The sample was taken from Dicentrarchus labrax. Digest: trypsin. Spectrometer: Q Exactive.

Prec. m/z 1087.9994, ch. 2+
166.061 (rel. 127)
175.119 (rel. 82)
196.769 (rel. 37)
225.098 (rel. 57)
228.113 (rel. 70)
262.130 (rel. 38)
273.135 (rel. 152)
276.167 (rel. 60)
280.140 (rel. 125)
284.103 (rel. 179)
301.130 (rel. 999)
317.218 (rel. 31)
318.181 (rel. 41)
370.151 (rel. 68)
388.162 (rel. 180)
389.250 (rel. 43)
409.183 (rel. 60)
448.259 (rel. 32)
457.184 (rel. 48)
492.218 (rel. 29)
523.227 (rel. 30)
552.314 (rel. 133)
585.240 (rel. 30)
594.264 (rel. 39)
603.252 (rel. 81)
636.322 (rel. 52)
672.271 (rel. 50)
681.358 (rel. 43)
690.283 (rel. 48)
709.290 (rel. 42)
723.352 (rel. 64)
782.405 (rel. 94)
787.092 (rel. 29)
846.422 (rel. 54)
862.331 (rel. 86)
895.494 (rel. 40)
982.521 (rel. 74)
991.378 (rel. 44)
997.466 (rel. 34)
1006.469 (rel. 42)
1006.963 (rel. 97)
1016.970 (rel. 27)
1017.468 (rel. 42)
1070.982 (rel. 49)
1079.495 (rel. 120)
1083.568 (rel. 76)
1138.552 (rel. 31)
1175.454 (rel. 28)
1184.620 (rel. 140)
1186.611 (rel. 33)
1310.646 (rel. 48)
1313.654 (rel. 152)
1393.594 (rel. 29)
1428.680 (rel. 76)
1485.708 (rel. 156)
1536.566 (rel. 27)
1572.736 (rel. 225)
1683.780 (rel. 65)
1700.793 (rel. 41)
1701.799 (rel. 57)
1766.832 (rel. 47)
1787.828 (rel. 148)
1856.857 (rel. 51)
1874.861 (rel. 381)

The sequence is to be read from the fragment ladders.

The precursor ion (m/z 1087.9994, charge 2+) has a neutral mass of 2173.984 Da.

y ladder, starting at 19.018 for water plus a proton, read from the C-terminus:
y1 175.119: +156.101 = R
y2 276.167: +101.048 = T
y3 389.250: +113.083 = L/I
y4 552.314: +163.064 = Y
y5 681.358: +129.044 = E
y6 782.405: +101.047 = T
y7 895.494: +113.089 = L/I
y8 982.521: +87.027 = S
y9 1083.568: +101.047 = T
y10 1184.620: +101.052 = T
y11 1313.654: +129.034 = E
y12 1428.680: +115.026 = D
y13 1485.708: +57.028 = G
y14 1572.736: +87.028 = S
y15 1700.793: +128.057 = Q
y16 1787.828: +87.035 = S
y17 1874.861: +87.033 = S
Beyond the last y ion, up to the whole peptide (MH+): 300.13 = perhaps H + Y, or N + W (order unknown)

b ladder (N-terminus first), start = proton (1.007):
b2 301.130: +300.123 = perhaps H + Y, or N + W (order unknown)
b3 388.162: +87.032 = S
b5 603.252: +215.090 = perhaps N + T, or Q + S (order unknown)
b6 690.283: +87.031 = S
b8 862.331: +172.048 = perhaps D + G (order unknown)
b9 991.378: +129.047 = E
b? 1393.594: +402.216 = a gap of unknown composition

That gives {300.123}SSQSGDETTSLTEYLTR; these steps do not settle the rest. I and L are not distinguished.

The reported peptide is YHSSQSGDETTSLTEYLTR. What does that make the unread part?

300.123 = YH (calculated 300.122)
Peptide mass: 2173.976 Da (calculated).

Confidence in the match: 99%
Peak identities: y1 175.119, internal HS 225.098, a2 273.135, y2 276.167, b2 301.130, b3-H2O 370.151, b3 388.162, y3 389.250, b4-H2O 457.184, y4 552.314, b5-H2O 585.240, b5 603.252, b6-H2O 672.271, y5 681.358, b6 690.283, y6 782.405, b8 862.331, y7 895.494, y8 982.521, b9 991.378, y18-H2O++ 997.466, y18++ 1006.469, y18++ isotope 1006.963, y9 1083.568, b11-H2O 1175.454, y10 1184.620, y11 1313.654, b13 1393.594, y12 1428.680, y13 1485.708, y14 1572.736, y15-NH3 1683.780, y15 1700.793, y15 isotope 1701.799, y16 1787.828, y17-H2O 1856.857, y17 1874.861